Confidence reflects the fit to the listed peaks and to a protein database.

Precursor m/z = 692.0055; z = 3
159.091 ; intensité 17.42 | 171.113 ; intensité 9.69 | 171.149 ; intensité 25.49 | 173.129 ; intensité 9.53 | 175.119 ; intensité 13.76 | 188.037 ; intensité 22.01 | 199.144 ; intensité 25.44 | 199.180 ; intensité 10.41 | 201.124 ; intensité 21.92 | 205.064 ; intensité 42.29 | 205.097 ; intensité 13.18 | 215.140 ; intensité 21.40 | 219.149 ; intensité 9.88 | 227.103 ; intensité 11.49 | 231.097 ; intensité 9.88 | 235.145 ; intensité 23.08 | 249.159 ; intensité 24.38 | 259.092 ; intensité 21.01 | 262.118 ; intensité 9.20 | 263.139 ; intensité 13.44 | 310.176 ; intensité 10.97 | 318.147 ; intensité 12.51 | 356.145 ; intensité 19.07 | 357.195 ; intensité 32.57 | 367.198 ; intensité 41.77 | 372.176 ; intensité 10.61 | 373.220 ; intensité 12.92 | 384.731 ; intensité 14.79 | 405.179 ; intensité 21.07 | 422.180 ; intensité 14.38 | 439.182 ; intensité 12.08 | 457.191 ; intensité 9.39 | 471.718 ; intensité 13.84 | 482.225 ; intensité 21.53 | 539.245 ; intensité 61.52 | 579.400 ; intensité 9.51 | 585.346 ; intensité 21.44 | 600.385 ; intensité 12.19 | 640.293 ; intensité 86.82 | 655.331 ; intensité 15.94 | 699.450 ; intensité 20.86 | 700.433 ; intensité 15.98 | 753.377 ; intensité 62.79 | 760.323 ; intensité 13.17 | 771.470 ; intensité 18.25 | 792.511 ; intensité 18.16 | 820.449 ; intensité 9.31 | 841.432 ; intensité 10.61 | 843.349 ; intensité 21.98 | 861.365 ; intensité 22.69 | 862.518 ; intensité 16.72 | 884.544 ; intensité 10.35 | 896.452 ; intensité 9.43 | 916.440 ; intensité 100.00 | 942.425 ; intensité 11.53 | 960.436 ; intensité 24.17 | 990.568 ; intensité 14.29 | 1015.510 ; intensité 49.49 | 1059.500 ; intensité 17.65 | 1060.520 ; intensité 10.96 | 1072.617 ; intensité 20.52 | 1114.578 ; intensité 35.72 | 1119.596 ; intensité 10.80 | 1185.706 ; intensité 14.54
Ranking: {"GM[Oxidation]ISPEETVVVYITGN[Deamidated]GYK": 0.99}
Formula: C92H144N20O32S; Precursor error: -1.4 ppm; Share of listed intensity explained: 65%; Bonds covered: 14 of 18; Protein match: Threonine synthase (thrC1, O66864); Species: Aquifex aeolicus; Precursor neutral mass: 2072.995 Da
What each peak is: [(916.440, "y8"), (640.293, "y6"), (753.377, "y7"), (539.245, "y5"), (1015.510, "y9"), (205.064, "b2"), (367.198, "y3"), (1114.578, "y10"), (171.149, "int. VV-CO"), (199.144, "int. VV"), (960.436, "b9"), (235.145, "int. VY-CO"), (861.365, "b8"), (843.349, "b8-H2O"), (201.124, "int. IS"), (482.225, "y4"), (215.140, "int. IT"), (405.179, "b4"), (259.092, "int. EE"), (356.145, "int. PEE"), (1059.500, "b10"), (655.331, "int. PEETVV"), (263.139, "int. VY"), (760.323, "b7"), (318.147, "b3"), (942.425, "b9-H2O"), (227.103, "int. PE"), (310.176, "y2"), (231.097, "int. ET"), (173.129, "int. IS-CO"), (457.191, "int. PEET")]

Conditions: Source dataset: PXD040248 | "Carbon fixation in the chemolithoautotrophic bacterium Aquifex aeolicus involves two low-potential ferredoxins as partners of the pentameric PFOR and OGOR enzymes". Sample species: Aquifex aeolicus. Conditions of this sample: strain: VF5; material: cells; medium: SME mineral medium with thiosulfate under H2/CO2; time: late exponential phase; extract: total protein extract (5% SDS), S-Trap digestion. For digestion, trypsin was used. Mass spectrometer Q Exactive, fragmentation HCD.